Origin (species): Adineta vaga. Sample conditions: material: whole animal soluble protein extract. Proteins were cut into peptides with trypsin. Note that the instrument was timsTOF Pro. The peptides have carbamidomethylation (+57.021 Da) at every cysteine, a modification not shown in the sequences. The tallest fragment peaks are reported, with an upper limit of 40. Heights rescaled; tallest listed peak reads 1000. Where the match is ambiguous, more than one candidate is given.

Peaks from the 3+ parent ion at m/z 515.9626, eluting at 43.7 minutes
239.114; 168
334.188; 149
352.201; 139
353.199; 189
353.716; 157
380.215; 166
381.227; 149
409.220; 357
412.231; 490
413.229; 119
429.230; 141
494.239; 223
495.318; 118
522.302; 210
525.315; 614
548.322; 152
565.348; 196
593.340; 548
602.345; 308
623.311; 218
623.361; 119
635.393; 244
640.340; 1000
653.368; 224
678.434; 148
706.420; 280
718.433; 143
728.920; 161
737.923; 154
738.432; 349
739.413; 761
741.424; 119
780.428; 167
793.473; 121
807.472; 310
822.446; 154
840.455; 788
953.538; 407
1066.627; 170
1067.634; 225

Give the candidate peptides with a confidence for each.
AGLTHLITVDLHQK - 99%

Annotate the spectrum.
int. TH at 239.114, int. LTH-H2O at 334.188, int. LTH at 352.201, b7^2 at 353.716, int. GLTH at 409.220, y3 at 412.231, int. ITVD at 429.230, y4 at 525.315, a6 at 565.348, b6 at 593.340, y10^2 at 602.345, y5-NH3 at 623.311, y5 at 640.340, a7 at 678.434, b7 at 706.420, y13-H2O^2 at 728.920, y13^2 at 737.923, y6 at 739.413, b8 at 807.472, y7-H2O at 822.446, y7 at 840.455, y8 at 953.538, y9 at 1066.627, y9 13C at 1067.634

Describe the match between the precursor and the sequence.
A theoretical m/z of 515.9631 puts the error at -1.0 ppm.

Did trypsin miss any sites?
No, none.

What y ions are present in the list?
y3, y4, y5, y6, y7, y8, y9, y10 and y13.

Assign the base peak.
The ion at m/z 640.340 is y5, corresponding to the last 5 residues (DLHQK), charge 1+.